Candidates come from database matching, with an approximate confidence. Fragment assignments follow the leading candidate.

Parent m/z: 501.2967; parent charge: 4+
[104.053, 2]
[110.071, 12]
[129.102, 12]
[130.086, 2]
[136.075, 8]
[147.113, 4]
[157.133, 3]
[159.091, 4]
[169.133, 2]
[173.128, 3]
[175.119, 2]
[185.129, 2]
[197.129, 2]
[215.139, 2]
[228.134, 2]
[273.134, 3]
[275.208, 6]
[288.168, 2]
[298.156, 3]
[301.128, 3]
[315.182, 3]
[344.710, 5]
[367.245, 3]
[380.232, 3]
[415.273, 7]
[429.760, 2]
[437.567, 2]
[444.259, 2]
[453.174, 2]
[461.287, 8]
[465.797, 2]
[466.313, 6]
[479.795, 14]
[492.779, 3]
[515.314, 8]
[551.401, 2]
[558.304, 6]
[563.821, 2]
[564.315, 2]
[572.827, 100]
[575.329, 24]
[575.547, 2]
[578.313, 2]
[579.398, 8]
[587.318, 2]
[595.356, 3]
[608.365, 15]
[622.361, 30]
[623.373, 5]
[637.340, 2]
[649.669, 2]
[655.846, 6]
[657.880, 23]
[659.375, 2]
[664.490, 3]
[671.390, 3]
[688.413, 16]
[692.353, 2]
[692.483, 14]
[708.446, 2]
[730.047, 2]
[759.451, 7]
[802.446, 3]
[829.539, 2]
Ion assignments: 147.113 [y1 +K], 275.208 [y2 +K], 461.287 [y3 +W], 575.329 [y4 +N], 288.168 [y4++], 688.413 [y5 +L], 344.710 [y5++], 759.451 [y6 +A], 380.232 [y6++], 429.760 [y7++ +V], 587.318 [y10++ +EAD], 655.846 [y11++ +H], 437.567 [y11+++], 367.245 [b3 +RPI], 466.313 [b4 +V], 579.398 [b5 +L], 692.483 [b6 +L], 829.539 [b7 +H], 415.273 [b7++], 479.795 [b8++ +E], 515.314 [b9++ +A], 572.827 [b10++ +D], 622.361 [b11++ +V], 657.880 [b12++ +A], 129.102 [y1-H2O], 130.086 [y1-NH3], 444.259 [y3-NH3], 558.304 [y4-NH3], 671.390 [y5-NH3], 578.313 [y10-H2O++], 175.119 [b3-H2O++], 563.821 [b10-H2O++], 564.315 [b10-NH3++], 551.401 [a5], 664.490 [a6], 157.133 [int AL-CO], 185.129 [int AL], 228.134 [int LN], 273.134 [int NW-CO], 301.128 [int NW], 315.182 [int WK], 453.174 [int HEAD], 110.071 [imm. H], 159.091 [imm. W]
What it could be: {"RPIVLLHEADVALNWKK": "confident, 99%"}
Molecular formula: C93H152N26O23; Monoisotopic mass: 2001.1524 Da; Precursor mass error: +2.7 ppm; Intensity explained: 85%; Cleavages seen: 14 of 16; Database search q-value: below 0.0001; Protein's organism: Akkermansia muciniphila; Measured neutral mass: 2001.158 Da; Order taken from the database: R1-I3

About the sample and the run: The sample analysed here came from Akkermansia muciniphila ATCC BAA-835. Recorded for this sample: strain: MucT (ATCC BAA-835); material: cells; medium: basal medium; treatment: vehicle control; time: 21 h. The protease here was trypsin. Instrument: Orbitrap Exploris 480; fragmentation: HCD.